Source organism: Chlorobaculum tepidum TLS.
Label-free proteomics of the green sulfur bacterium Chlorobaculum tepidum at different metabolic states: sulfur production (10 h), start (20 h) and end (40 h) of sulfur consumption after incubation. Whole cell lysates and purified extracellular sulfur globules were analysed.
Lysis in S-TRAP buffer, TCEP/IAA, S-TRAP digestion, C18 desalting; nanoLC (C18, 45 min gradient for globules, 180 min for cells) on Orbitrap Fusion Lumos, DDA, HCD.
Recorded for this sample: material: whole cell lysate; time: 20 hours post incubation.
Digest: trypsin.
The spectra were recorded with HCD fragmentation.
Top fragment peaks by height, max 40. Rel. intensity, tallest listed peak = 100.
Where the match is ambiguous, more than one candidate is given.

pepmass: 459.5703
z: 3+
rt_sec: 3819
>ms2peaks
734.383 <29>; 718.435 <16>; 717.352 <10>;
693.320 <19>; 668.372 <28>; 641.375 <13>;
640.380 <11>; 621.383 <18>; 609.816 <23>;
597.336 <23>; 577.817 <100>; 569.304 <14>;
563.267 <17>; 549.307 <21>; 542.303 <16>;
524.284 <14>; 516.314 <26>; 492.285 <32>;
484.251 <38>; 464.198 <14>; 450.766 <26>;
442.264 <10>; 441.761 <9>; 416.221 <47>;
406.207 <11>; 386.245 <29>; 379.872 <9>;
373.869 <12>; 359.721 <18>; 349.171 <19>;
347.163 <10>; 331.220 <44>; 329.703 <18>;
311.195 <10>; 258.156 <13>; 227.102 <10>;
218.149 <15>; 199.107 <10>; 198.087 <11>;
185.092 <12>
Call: GTGNM[+15.9949]ELVLDRR (high, 99%)
PTMs: oxidation on M5; Elemental formula: C55H97N19O20S; Calculated monoisotopic mass: 1375.6878 Da; Intensity explained: 42%; Bonds covered: 6 of 11; Protein match: Transcription termination factor Rho (rho, Q8KFQ8); Precursor neutral mass: 1375.689 Da; Order taken from the database: G1-T2, G3-N4, V8-D10
Annotation: 198.087 b3-18, 329.703 y5^2, 331.220 y2, 386.245 y6^2, 441.761 y7-18^2, 442.264 y7-18^2 13C, 450.766 y7^2, 492.285 y8-64^2, 524.284 y8^2, 542.303 y4-17, 577.817 y10-64^2, 609.816 y10^2, 641.375 y5-17